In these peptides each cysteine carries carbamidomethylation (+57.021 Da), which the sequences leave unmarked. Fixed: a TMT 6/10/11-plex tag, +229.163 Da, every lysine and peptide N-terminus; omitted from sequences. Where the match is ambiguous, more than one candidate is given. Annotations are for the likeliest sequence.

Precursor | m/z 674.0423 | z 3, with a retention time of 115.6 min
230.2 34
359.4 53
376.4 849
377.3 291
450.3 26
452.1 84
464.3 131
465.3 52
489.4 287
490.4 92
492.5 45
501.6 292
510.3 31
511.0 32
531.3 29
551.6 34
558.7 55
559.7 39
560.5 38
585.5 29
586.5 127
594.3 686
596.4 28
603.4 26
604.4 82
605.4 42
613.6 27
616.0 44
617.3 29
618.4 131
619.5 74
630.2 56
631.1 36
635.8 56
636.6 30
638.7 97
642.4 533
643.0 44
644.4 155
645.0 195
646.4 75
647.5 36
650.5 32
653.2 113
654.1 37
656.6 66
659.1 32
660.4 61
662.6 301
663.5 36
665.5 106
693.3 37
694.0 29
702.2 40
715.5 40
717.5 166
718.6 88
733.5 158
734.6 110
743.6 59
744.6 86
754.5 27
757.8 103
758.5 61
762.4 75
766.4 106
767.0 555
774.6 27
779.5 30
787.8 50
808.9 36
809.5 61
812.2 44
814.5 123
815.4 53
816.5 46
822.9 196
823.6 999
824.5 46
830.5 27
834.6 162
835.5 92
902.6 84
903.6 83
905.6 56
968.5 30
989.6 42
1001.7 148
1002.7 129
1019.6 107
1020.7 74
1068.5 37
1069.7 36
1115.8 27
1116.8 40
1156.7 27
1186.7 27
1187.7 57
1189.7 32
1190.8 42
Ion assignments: [(376.4, "y1 +K"), (489.4, "y2 +I"), (733.5, "y4 +DE"), (834.6, "y5 +T"), (905.6, "y6 +A"), (1019.6, "y7 +N"), (510.3, "y7++"), (464.3, "b2 +FS"), (717.5, "b5 +PGV"), (774.6, "b6 +G"), (902.6, "b7 +Q"), (452.1, "b7++"), (1001.7, "b8 +V"), (1115.8, "b9 +N"), (1186.7, "b10 +A"), (594.3, "b10++"), (644.4, "b11++ +T"), (766.4, "b13++ +DE"), (715.5, "y4-H2O"), (501.6, "b8++ or y7-H2O++"), (618.4, "y3 or b4"), (822.9, "b14++ or y14++"), (465.3, "b2 iso1"), (490.4, "y2 iso1"), (718.6, "b5 iso1"), (835.5, "y5 iso1"), (1020.7, "y7 iso1")]
Call: FSPGVGQVNATDEIK
Chance of being right: 99%
Modifications: only the fixed ones
Elemental formula: C84[13C]8H148N20[15N]2O28
Monoisotopic mass: 2019.1043 Da
Share of listed intensity explained: 41%
Protein's organism: Homo sapiens
Order not fixed by the main ion series: F1-S2, P3-V5, D12-E13

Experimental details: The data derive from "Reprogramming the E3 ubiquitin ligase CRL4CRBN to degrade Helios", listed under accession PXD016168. The sample originates from Homo sapiens. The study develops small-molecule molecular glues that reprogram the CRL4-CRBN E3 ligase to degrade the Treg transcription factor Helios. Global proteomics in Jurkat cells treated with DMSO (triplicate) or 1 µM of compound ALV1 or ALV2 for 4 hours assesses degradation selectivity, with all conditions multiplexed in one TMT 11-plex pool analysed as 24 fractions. Conditions of this sample: run type: fraction series; strain: Jurkat; material: cells; health: T-cell acute lymphoblastic leukemia cell line; time: 4 hours; tmt channels: vehicle (DMSO) x3, ALV1 1 µM, ALV2 1 µM; fraction: 20. Proteins were digested with trypsin. MS/MS on Orbitrap Fusion Lumos, fragmentation by CID. Fragment masses are of low resolution, good to about 0.5 m/z.